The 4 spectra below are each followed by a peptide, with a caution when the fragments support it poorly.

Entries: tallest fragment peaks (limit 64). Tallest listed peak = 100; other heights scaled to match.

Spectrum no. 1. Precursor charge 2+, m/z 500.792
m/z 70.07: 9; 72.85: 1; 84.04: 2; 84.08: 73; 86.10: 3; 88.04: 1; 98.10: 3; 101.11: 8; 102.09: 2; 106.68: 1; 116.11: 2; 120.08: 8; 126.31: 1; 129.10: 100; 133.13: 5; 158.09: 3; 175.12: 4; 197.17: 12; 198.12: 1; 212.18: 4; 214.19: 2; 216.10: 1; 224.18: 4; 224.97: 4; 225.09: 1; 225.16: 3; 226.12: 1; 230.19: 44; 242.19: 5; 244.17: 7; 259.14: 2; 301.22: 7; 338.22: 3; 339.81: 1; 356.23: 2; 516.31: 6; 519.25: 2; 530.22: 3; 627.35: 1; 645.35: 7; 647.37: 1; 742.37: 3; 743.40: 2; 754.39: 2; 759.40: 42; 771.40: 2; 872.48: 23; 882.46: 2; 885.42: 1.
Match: unassigned

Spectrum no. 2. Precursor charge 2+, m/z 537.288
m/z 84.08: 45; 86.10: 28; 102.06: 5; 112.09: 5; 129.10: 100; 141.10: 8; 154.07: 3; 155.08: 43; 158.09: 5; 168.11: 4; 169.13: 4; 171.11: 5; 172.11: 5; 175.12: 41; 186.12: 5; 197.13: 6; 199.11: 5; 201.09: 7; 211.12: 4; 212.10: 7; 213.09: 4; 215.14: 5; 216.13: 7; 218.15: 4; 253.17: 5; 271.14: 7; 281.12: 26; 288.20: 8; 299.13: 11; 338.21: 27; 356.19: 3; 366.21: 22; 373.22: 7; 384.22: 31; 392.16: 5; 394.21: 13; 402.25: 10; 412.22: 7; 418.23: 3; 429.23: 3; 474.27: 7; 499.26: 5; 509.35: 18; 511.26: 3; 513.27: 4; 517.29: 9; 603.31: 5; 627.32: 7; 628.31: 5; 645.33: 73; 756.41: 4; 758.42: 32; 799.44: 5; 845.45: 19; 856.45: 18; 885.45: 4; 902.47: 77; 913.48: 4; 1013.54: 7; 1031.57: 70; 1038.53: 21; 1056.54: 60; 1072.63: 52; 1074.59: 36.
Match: [Carbamyl]-KGSLENNIR
Probability: 90%
Source protein: Large ribosomal subunit protein uL16 (RPL10, P41805)
Annotation: 175.12 is y1, 288.20 is y2, 402.25 is y3, 645.33 is y5, 758.42 is y6, 845.45 is y7, 902.47 is y8, 172.11 is b1, 158.09 is y1-NH3, 499.26 is y4-NH3, 627.32 is y5-H2O, 628.31 is y5-NH3, 885.45 is y8-NH3, 211.12 is b2-H2O, 212.10 is b2-NH3, 299.13 is b3-NH3, 412.22 is b4-NH3, 84.08 is immonium K-NH3, 86.10 is immonium L/I, 102.06 is immonium E, 112.09 is immonium R-NH3

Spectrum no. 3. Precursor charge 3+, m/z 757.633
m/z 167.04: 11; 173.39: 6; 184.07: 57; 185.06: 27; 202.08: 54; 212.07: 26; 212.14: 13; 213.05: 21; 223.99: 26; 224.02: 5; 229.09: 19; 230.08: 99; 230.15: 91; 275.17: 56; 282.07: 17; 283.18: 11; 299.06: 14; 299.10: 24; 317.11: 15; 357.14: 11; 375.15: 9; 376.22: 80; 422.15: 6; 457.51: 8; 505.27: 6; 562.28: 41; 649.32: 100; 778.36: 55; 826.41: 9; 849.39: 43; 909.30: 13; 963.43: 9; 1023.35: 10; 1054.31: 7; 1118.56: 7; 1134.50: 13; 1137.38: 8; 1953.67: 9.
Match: no reliable match

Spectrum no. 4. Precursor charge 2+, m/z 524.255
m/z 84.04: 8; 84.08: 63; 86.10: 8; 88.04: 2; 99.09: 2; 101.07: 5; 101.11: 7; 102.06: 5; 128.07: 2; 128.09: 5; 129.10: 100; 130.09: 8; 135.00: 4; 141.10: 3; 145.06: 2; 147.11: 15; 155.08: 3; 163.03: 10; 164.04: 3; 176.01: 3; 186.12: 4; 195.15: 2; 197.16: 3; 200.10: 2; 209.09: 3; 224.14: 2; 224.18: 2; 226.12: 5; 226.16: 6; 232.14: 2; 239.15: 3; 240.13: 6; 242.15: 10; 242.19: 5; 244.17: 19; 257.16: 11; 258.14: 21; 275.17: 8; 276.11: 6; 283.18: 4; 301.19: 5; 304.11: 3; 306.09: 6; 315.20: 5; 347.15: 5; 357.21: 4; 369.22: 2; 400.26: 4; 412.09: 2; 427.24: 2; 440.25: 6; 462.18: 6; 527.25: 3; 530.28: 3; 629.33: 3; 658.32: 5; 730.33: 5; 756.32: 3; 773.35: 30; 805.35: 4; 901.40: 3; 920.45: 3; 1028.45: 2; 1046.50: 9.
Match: [Carbamyl]-TERVEDQK
Probability: 80%
Annotation: 147.11 is y1, 275.17 is y2, 145.06 is b1, 658.32 is b5, 773.35 is b6, 901.40 is b7, 129.10 is y1-H2O, 130.09 is y1-NH3, 257.16 is y2-H2O, 258.14 is y2-NH3, 756.32 is b6-NH3, 84.04 is immonium E-H2O, 84.08 is immonium K-NH3, 88.04 is immonium D, 101.07 is immonium Q, 101.11 is immonium K, 102.06 is immonium E

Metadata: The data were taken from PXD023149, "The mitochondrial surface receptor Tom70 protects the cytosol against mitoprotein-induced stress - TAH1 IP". Organism of origin: Saccharomyces cerevisiae. The study examines how the mitochondrial outer membrane receptor Tom70 recruits cytosolic chaperones and protects the cytosol from mitochondrial precursor stress. This dataset is a GFP-Trap co-immunoprecipitation of a Tah1-related bait from yeast lysates analysed by LC-MS/MS to identify interaction partners. Yeast glass-bead lysis in NP-40 buffer, GFP-Trap immunoprecipitation, on-bead trypsin digest, C18 StageTip cleanup; 30 cm C18 column, 90 min gradient, Q Exactive HF, data-dependent top15 HCD. The proteins underwent trypsin digestion. The experiment used Q Exactive HF as its mass spectrometer. Multiply charged fragments may be listed at their singly charged m/z, since the data were charge-deconvoluted.